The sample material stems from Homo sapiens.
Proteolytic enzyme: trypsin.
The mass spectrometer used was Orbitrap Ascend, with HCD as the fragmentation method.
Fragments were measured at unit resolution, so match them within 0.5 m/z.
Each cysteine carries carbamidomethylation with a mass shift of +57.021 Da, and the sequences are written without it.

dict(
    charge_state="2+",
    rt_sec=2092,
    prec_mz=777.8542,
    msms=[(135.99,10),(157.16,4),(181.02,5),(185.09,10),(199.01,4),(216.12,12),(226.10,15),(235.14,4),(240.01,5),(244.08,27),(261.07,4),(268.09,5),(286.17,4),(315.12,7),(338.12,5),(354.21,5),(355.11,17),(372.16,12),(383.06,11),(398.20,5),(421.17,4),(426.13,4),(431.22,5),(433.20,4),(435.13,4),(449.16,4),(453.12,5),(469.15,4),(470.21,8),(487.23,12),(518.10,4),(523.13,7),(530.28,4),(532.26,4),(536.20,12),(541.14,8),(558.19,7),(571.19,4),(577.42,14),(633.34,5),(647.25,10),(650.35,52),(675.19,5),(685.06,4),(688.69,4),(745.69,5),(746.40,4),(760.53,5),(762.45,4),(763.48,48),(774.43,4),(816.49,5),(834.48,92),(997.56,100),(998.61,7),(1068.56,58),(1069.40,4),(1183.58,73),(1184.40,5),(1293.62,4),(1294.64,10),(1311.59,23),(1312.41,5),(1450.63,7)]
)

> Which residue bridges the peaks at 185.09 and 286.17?
The step is 101.08; threonine (T) has residue mass 101.05 and matches it.

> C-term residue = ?
Arginine [R].

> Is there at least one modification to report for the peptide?
Yes. On the peptide: a heavy SILAC label on R13.

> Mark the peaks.
y1 (185.09), y2 (286.17), y3 (449.16), y4 (536.20), y5 (650.35), y6 (763.48), y7 (834.48), y8 (997.56), y9 (1068.56), y10 (1183.58), y11 (1311.59), b2 (244.08), b3 (372.16), b4 (487.23), b5 (558.19), y2-H2O (268.09), y3-H2O (431.22), y5-NH3 (633.34), y6-NH3 (746.40), y7-H2O (816.49), y11-H2O (1293.62), y11-NH3 (1294.64), y11-H2O²⁺ (647.25), b2-H2O (226.10), b3-H2O (354.21), b3-NH3 (355.11), b4-H2O (469.15), b4-NH3 (470.21), b5-NH3 (541.14), b7-H2O (774.43), a2 (216.12), a5 (530.28), imm Y (135.99), y8 13C (998.61), y9 13C (1069.40), y10 13C (1184.40), y11 13C (1312.41)

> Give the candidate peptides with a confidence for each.
#1 NEQDAYAINSYTR[Label:13C(6)15N(4)]	99%

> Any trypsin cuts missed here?
Missed sites: 0.